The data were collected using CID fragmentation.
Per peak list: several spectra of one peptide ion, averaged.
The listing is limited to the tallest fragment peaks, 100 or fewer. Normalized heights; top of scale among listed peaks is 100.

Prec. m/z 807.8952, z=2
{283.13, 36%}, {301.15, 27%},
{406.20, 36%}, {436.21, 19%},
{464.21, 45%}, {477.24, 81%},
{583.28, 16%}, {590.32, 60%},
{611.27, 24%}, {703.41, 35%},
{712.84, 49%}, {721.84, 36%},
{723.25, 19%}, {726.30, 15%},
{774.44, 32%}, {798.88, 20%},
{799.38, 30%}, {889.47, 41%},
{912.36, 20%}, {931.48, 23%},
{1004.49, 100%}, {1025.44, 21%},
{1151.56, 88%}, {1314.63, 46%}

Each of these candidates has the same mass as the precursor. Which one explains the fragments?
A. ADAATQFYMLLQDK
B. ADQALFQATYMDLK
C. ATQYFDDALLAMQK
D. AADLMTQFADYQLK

Option C. Matched b and y ions stand at 0 for A, 0 for B, 16 for C and 0 for D.

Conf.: near certain, 99%
Matched peaks:
  1004.49 y9
  1151.56 y10
  477.24 y4
  590.32 y5
  712.84 y12-H2O 2+
  1314.63 y11
  464.21 b4
  889.47 y8
  406.20 y3
  283.13 b3-H2O
  721.84 y12 2+
  703.41 y6
  774.44 y7
  799.38 parent-H2O 2+ M+1
  301.15 b3
  611.27 b5
  1025.44 b9
  798.88 parent-H2O 2+
  912.36 b8
  436.21 a4
  583.28 a5
  726.30 b6